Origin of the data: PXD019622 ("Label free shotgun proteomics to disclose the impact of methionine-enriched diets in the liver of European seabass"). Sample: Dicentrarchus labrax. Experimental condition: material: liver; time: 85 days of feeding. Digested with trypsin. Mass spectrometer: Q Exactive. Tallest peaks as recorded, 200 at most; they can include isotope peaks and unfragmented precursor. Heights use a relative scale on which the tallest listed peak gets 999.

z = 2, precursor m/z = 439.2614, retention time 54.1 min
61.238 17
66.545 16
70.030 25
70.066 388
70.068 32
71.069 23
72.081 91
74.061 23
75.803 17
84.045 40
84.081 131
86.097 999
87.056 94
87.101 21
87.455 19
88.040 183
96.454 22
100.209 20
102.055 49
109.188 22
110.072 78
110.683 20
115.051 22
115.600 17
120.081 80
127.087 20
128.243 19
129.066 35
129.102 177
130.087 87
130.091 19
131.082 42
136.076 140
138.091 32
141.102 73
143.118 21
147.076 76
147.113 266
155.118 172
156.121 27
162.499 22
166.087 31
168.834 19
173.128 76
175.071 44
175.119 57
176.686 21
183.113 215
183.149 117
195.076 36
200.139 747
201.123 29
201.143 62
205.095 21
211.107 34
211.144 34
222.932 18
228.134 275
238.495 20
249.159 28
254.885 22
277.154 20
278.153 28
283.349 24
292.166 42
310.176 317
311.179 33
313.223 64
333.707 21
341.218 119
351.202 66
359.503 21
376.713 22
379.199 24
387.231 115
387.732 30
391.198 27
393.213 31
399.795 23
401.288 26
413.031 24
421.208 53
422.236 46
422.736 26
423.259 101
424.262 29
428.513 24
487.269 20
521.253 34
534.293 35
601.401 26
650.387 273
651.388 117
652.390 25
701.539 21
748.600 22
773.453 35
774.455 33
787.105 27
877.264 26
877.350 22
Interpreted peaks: 147.113 y(1); 310.176 y(2); 423.259 y(3); 650.387 y(6); 228.134 b(2); 129.102 y(1)-18; 130.087 y(1)-17; 292.166 y(2)-18; 211.107 b(2)-17; 87.056 a(1); 200.139 a(2); 115.051 internal GG; 249.159 internal IY-28; 277.154 internal IY; 341.218 internal LGGI; 84.081 Imm-K-17; 86.097 Imm-L/I; 136.076 Imm-Y; 87.101 Imm-L/I 13C; 201.143 a(2) 13C; 311.179 y(2) 13C; 424.262 y(3) 13C; 651.388 y(6) 13C; 652.390 y(6) 13C2
Best candidate: NLGGIIYK
Conf.: good
Formula: C41H68N10O11
Matched intensity: 54%
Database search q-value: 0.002
From protein: Collagen alpha-2(VI) chain (LOC127365708, A0A8C4HKA0)